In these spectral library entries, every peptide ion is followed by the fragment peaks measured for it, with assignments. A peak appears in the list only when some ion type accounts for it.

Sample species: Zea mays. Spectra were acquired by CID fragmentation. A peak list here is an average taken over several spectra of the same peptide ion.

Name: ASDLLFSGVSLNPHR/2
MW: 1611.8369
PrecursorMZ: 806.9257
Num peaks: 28
256.0869 7 b3-H2O
274.0982 34 b3
316.1451 8 internal SDL
359.1859 17 a4
369.1691 8 b4-H2O
387.1826 48 b4
409.2248 32 y3
429.2245 6 internal SDLL
472.2683 21 a5
500.2629 41 b5
523.2666 19 y4
619.3361 11 a6
636.3495 15 y5
647.3280 32 b6
670.3704 8 y12++
670.8686 12 y12++ isotope
723.3784 61 y6
734.3654 13 b7
791.3915 10 b8
797.9123 9 parent-H2O++
822.4507 20 y7
879.4673 57 y8
890.4474 8 b9
966.4996 100 y9
977.4822 5 b10
1113.5645 74 y10
1226.6613 16 y11
1227.6550 18 y11 isotope
Chance of being right: 99%

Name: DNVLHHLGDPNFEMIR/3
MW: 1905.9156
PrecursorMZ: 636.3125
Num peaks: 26
230.0723 18 b2
329.1393 32 b3
419.2363 19 y3
453.7219 48 y7++
492.2349 11 b9-H2O++
501.2363 77 b9++
548.2783 46 y4
579.2815 14 b5
606.7811 30 b11++
630.3002 18 parent-H2O+++
630.6288 63 parent-NH3+++
664.8144 41 y11++
680.3156 18 b12++
695.3446 76 y5
716.3370 39 b6
733.3437 47 y12++
744.8334 13 b13++
789.8846 58 y13++
809.3867 43 y6
839.4188 22 y14++
839.9230 27 y14++ isotope
889.4109 11 y7-NH3
906.4383 100 y7
984.4425 10 b9-NH3
1001.4669 67 b9
1078.4847 27 y9
Chance of being right: 99%